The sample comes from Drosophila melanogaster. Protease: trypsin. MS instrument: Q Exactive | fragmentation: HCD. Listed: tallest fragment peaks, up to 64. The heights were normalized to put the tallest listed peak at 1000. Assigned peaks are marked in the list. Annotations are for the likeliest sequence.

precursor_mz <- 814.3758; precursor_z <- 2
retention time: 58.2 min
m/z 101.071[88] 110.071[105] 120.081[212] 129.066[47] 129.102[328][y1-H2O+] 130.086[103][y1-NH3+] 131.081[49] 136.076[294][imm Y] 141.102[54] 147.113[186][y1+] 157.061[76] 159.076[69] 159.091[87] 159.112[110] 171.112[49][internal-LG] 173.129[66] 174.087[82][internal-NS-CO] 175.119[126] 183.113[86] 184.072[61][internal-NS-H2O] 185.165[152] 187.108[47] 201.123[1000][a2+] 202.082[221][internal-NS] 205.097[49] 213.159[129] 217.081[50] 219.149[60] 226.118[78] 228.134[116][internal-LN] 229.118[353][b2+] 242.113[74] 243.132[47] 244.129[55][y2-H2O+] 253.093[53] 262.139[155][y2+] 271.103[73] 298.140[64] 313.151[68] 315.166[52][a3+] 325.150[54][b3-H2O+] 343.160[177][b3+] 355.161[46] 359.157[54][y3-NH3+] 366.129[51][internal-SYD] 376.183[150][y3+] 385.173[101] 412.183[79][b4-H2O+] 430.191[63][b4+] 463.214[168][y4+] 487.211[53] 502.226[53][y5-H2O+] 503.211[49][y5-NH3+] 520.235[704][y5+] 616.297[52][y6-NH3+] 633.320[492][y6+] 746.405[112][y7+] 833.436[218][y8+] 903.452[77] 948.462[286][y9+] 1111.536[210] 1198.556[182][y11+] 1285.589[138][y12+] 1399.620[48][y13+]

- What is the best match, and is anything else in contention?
  DLNSSYDSILGSNDK, firm, 99%